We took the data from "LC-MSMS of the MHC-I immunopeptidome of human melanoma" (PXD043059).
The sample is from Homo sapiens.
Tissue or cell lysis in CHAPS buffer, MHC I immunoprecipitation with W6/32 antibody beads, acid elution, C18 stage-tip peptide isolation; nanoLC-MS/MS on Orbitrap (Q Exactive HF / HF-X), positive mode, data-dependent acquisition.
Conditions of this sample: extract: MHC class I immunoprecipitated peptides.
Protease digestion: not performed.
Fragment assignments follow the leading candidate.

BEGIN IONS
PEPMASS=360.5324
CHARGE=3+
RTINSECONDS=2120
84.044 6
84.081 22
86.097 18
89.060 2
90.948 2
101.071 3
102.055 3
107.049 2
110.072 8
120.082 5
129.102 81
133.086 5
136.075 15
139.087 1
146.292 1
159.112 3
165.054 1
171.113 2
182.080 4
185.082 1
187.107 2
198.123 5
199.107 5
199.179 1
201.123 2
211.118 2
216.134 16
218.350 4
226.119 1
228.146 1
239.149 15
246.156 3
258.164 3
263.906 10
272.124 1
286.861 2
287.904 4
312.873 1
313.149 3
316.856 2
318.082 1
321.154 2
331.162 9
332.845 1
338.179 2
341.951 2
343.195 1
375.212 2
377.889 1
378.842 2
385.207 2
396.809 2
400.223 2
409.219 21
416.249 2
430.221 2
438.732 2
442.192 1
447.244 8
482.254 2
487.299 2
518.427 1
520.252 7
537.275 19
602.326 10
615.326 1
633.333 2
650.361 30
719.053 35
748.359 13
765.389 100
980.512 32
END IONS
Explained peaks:
182.080: y1 +Y
338.179: y2 +R
409.219: y3 +A
537.275: y4 +Q
650.361: y5 +L
765.389: y6 +D
447.244: y7^2 +K
980.512: y8 +S
187.107: b2 +VS
321.154: y2-NH3
520.252: y4-NH3
633.333: y5-NH3
748.359: y6-NH3
438.732: y7-NH3^2
159.112: a2
198.123: int SK-H2O
216.134: int SK
228.146: int AR
313.149: int SKD-H2O
331.162: int SKD
84.044: Q-NH3 immonium
84.081: K-NH3 immonium
86.097: L/I immonium
101.071: Q immonium
136.075: Y immonium
Candidate: VSKDLQARY (confidence 0.99)
Modifications: none; Error: -1.6 ppm; Share of listed intensity explained: 59%; Protein match: E3 ubiquitin-protein ligase TRIM32 (TRIM32, Q13049); Location: 173-181; Organism: Homo sapiens; Order not shown by the fragments: none